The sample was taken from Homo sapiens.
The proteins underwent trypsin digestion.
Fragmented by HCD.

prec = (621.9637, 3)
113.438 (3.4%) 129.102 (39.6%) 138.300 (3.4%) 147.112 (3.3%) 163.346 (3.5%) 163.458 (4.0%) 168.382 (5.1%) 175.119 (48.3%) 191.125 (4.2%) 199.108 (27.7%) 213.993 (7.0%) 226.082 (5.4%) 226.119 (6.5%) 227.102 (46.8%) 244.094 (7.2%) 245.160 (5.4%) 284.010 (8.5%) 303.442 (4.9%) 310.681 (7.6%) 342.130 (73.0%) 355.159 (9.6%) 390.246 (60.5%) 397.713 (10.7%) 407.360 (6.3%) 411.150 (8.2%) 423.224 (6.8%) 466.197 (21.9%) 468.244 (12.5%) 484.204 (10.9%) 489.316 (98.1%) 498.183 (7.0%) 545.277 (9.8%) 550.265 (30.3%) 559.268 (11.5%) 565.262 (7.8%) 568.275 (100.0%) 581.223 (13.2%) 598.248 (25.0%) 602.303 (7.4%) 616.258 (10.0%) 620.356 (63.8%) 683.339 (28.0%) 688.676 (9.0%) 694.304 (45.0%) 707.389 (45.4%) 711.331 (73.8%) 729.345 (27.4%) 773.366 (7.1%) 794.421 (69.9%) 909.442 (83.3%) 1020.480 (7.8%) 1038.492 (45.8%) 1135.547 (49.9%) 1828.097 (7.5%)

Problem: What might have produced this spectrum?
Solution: EDKENIPEDSSMVSKR
Probability correct: 99%

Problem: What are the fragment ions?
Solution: {"175.119": "y1", "390.246": "y3", "489.316": "y4", "245.160": "y4++", "620.356": "y5", "310.681": "y5++", "707.389": "y6", "794.421": "y7", "397.713": "y7++", "909.442": "y8", "1038.492": "y9", "1135.547": "y10", "568.275": "y10++", "616.258": "b5", "729.345": "b6", "1020.480": "y9-H2O", "559.268": "y10-H2O++", "355.159": "b3-H2O", "484.204": "b4-H2O", "598.248": "b5-H2O", "711.331": "b6-H2O", "199.108": "int(PE-CO)", "226.082": "int(EN-H2O)", "227.102": "int(PE)", "244.094": "int(EN)", "342.130": "int(PED)"}

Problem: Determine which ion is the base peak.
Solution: Identity of m/z 568.275: y10++ - the last 10 residues (PEDSSMVSKR), charge 2+.

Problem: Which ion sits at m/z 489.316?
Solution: m/z 489.316 = y4; the last 4 residues (VSKR), charge 1+.

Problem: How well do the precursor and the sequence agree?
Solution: By calculation the m/z is 621.9633, which means an error of +0.7 ppm.